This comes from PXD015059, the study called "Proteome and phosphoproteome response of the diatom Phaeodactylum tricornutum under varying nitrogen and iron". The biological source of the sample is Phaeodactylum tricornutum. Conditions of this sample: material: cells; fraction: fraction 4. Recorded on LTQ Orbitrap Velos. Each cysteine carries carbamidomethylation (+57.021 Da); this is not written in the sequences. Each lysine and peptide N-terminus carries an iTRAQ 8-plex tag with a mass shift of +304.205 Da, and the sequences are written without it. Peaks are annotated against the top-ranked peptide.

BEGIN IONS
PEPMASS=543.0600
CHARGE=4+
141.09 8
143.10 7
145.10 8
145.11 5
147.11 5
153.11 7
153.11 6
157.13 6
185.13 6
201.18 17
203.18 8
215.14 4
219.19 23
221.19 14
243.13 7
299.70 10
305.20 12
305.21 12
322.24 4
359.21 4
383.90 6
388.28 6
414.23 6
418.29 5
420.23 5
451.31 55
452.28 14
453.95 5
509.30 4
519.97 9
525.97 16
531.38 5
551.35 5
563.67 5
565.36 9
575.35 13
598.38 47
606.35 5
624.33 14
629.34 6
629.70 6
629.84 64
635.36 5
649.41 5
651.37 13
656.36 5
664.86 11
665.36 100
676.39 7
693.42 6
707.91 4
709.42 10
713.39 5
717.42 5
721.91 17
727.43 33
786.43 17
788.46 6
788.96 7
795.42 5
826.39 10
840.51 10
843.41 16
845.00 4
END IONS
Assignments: 451.31 [y1 +K] | 598.38 [y2 +F] | 299.70 [y2++] | 727.43 [y3 +E] | 840.51 [y4 +L] | 452.28 [b1 +F] | 509.30 [b2 +G] | 624.33 [b3 +D] | 826.39 [b5 +SD] | 629.84 [b6++ +K] | 665.36 [b7++ +A] | 721.91 [b8++ +L] | 786.43 [b9++ +E] | 709.42 [y3-H2O] | 656.36 [b7-H2O++] | 713.39 [b8-NH3++] | 157.13 [AL-CO internal] | 185.13 [AL internal] | 215.14 [LE-CO internal] | 243.13 [LE internal] | 635.36 [SDK internal] | 305.21 [whole tag]
Top hit: FGDSDKALEFK [near certain]
Molecular formula: C78[13C]21H157N22[15N]3O28
Precursor mass error: -6.3 ppm
Bonds covered: 9 of 10